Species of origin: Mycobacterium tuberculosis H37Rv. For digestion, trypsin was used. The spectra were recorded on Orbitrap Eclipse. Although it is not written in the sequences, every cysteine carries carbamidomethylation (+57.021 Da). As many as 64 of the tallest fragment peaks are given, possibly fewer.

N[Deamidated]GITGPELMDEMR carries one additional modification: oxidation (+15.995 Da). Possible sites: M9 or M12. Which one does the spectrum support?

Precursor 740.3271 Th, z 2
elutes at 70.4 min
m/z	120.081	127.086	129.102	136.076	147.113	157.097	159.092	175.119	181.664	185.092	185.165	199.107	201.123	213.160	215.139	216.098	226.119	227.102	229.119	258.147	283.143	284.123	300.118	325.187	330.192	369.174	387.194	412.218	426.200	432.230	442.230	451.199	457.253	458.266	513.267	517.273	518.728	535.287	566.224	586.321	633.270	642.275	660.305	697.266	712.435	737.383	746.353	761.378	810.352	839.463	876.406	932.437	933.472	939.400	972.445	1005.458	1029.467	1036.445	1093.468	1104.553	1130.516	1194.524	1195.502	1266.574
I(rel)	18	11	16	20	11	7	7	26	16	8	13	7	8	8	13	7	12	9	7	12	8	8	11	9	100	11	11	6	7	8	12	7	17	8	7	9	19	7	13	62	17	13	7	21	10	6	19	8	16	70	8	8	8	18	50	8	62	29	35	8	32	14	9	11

y3+ at 451.199, y4+ at 566.224 and b10+ at 1029.467 will fit M12 but will not fit M9. The location is M12: N[Deamidated]GITGPELMDEM[Oxidation]R.

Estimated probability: 95%
Ion assignments:
| m/z | ion |
|---|---|
| 175.119 | y1+ |
| 258.147 | a3+ |
| 284.123 | int. GPE |
| 369.174 | b4-H2O+ |
| 387.194 | b4+ |
| 426.200 | b5-H2O+ |
| 451.199 | y3+ |
| 518.728 | y8++ |
| 566.224 | y4+ |
| 633.270 | y5-CH4SO+ |
| 697.266 | y5+ |
| 746.353 | y6-CH4SO+ |
| 810.352 | y6+ |
| 939.400 | y7+ |
| 972.445 | y8-CH4SO+ |
| 1029.467 | b10+ |
| 1036.445 | y8+ |
| 1093.468 | y9+ |
| 1130.516 | y10-CH4SO+ |
| 1194.524 | y10+ |